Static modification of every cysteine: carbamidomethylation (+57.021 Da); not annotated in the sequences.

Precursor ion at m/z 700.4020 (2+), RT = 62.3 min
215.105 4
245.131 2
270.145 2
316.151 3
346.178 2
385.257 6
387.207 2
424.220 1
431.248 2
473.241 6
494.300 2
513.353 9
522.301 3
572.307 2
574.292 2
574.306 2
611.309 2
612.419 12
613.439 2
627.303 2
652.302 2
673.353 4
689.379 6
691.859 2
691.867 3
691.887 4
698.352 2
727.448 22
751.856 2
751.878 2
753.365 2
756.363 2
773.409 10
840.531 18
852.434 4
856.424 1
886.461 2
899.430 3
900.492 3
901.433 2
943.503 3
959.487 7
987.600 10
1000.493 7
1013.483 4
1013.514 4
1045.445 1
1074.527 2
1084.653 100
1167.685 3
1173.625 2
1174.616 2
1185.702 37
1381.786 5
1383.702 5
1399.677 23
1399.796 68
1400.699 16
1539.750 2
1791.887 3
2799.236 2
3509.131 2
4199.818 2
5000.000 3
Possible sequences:
- DVTPFLDVKPIR 99%
Mods: none; Elemental formula: C65H106N16O18; Calculated monoisotopic mass: 1398.7871 Da; Intensity explained: 66%; Cleavages seen: 8 of 11; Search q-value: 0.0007; Order not shown by the fragments: D1-V2, P10-R12
Peaks accounted for: 215.11 b2 | 245.13 int(PF) | 316.15 b3 | 346.18 int(TPF) | 385.26 y3 | 473.24 int(PFLD) | 494.30 y8++ | 513.35 y4 | 572.31 int(PFLDV) | 612.42 y5 | 673.35 b6 | 691.89 parent-NH3++ | 727.45 y6 | 840.53 y7 | 987.60 y8 | 1084.65 y9 | 1167.69 y10-H2O | 1185.70 y10 | 1399.80 parent

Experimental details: The sample was obtained from Adineta vaga. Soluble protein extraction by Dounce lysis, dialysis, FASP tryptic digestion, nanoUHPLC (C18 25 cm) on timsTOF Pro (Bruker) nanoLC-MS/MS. Sample conditions: material: whole animal soluble protein extract. The proteins underwent trypsin digestion. Source instrument: timsTOF Pro.